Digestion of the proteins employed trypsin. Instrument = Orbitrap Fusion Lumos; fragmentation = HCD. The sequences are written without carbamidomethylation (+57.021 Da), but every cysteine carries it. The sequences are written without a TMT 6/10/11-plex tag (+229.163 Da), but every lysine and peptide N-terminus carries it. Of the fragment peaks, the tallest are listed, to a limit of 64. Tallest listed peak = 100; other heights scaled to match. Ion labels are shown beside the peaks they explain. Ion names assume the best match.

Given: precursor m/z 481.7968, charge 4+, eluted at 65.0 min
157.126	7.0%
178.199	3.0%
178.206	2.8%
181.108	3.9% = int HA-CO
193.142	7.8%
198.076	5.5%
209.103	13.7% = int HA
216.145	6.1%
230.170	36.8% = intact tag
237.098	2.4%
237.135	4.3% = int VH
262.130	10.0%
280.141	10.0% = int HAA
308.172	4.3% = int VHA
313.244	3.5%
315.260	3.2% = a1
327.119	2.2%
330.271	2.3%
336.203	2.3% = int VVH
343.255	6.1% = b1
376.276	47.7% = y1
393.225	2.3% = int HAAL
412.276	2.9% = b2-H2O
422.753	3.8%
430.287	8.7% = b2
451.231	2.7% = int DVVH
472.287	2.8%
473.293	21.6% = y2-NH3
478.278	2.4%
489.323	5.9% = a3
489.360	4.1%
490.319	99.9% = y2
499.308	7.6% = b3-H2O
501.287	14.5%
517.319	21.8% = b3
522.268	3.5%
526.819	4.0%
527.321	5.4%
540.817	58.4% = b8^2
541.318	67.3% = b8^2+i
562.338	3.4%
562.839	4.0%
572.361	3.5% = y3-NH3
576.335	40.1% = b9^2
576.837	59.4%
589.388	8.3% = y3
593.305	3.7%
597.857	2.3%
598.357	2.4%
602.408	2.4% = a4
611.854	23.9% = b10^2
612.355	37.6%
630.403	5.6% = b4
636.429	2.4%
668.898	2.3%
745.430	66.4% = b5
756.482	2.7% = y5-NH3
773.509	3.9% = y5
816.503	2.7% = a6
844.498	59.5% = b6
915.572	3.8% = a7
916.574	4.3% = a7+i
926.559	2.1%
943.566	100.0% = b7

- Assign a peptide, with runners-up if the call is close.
  LSSLDVVHAALVNK, probability 0.99